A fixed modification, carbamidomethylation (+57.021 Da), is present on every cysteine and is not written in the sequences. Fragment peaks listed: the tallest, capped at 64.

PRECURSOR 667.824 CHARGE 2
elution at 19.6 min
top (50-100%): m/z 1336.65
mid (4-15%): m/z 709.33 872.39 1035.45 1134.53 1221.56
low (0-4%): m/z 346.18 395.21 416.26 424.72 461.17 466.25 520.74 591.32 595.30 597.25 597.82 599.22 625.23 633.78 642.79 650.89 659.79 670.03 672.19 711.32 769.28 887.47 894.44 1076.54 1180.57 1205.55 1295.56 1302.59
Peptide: ISVYYNEAYGR (0.99)
PTMs: none | Calculated mass: 1333.6303 Da | Intensity explained: 26% | Backbone bonds with an ion: 7 of 10 | Source protein: Tubulin beta-1 chain (TUBB1, Q9H4B7) | Precursor neutral mass: 1333.633 Da | Residues the ladder does not order: N6-E7, Y9-R11
Marked peaks:
m/z 395.21: y3
m/z 466.25: y4
m/z 709.33: y6
m/z 872.39: y7
m/z 1035.45: y8
m/z 1134.53: y9
m/z 1221.56: y10

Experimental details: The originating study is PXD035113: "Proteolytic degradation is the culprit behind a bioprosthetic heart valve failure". Biological source: Homo sapiens. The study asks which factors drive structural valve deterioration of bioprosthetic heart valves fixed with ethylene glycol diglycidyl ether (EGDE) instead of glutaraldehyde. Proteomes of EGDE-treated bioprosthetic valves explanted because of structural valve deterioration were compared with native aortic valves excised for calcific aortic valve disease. Digestion: trypsin. Instrument = maXis.